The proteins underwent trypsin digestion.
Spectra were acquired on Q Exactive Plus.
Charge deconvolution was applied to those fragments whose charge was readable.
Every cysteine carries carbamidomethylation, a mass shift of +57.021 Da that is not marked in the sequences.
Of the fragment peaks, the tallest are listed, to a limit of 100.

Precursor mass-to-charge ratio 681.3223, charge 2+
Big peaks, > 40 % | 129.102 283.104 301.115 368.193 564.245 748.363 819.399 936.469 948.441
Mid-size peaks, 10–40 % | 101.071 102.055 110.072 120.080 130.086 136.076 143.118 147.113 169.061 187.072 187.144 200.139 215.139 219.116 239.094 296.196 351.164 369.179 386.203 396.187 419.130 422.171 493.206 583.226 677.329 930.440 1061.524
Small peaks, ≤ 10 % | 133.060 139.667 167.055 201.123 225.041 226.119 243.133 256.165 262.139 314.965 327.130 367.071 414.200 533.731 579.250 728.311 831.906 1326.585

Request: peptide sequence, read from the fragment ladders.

The 2+ precursor ion, m/z 681.3223, has neutral mass 1360.630 Da.

y series, read from the C-terminus, starting from water plus a proton (19.018):
y1 147.113: +128.095 = K
y2 262.139: +115.026 = D
y3 422.171: +160.032 = C(+57.02)
y4 493.206: +71.035 = A
y5 564.245: +71.039 = A
y6 677.329: +113.084 = L/I
y7 748.363: +71.034 = A
y8 819.399: +71.036 = A
y9 948.441: +129.042 = E
y10 1061.524: +113.083 = L/I
From the last y ion to the whole peptide (MH+): 300.11 = a gap that may be H + Y, or N + W (this step gives no order)

b ions read from the N-terminal end; the starting point is a proton (1.007):
b 187.072: +186.065 = a gap that may be W, or A + D, or E + G (this step gives no order)
b 301.115: +114.043 = N
b 414.200: +113.085 = L/I

From these steps alone: (186.065 Da)NLEAALAACDK. Any L could be I.

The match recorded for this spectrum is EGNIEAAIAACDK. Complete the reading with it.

EG accounts for the 186.065 gap (calc. 186.064).
Its calculated mass is 1360.629 Da, and the precursor gives 1360.630.

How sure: 99%
Peaks accounted for: 102.055: a1 | 129.102: y1-H2O | 130.086: y1-NH3 | 147.113: y1 | 169.061: b2-H2O | 187.072: b2 | 215.139: internal IE-CO | 243.133: internal IE | 256.165: internal AAI | 262.139: y2 | 283.104: b3-H2O | 301.115: b3 | 386.203: a4 | 396.187: b4-H2O | 414.200: b4 | 422.171: y3 | 493.206: y4 | 564.245: y5 | 677.329: y6 | 748.363: y7 | 819.399: y8 | 930.440: y9-H2O | 948.441: y9 | 1061.524: y10